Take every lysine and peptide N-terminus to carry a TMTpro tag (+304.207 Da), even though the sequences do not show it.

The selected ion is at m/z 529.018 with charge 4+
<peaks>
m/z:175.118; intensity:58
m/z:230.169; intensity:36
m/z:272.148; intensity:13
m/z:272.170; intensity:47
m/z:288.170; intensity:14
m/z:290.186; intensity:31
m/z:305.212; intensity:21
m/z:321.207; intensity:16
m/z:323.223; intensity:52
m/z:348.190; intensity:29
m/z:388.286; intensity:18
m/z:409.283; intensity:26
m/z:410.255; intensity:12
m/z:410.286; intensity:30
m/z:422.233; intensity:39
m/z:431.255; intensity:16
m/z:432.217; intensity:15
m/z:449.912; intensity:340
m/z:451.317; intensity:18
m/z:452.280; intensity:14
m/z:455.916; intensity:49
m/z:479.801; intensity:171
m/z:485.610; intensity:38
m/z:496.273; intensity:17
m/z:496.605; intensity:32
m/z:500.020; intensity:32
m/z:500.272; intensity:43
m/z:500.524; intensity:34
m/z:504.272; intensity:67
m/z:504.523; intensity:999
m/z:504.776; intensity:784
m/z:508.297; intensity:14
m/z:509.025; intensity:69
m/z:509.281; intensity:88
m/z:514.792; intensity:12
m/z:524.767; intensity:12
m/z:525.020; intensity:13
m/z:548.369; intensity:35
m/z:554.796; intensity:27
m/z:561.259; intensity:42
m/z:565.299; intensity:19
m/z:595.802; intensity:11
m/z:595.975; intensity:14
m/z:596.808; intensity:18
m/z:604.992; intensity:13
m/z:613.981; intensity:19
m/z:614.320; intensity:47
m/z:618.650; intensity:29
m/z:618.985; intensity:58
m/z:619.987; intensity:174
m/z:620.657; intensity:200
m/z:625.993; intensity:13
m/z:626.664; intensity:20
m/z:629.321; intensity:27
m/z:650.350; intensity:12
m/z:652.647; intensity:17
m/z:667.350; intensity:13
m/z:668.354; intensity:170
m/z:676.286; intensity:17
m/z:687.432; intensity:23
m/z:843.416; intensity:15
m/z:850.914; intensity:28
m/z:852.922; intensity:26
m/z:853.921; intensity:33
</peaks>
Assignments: 504.523: p-H3PO4^4+, 504.776: p-H3PO4^4+ 13C, 668.354: b3, 175.118: y1, 561.259: y4, 422.233: y7^3+, 554.796: y6^2+, 305.212: tag ion, 676.286: y5, 432.217: y3, 452.280: b1
Shortlist:
#1 FTDT[+79.9663]RKDEQER (confidence 0.75)
#2 FT[+79.9663]DTRKDEQER (confidence 0.15)
Measured neutral mass: 2112.043 Da

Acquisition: Recorded for this sample: fraction: 5. The digest was prepared with trypsin. Fragmented by HCD.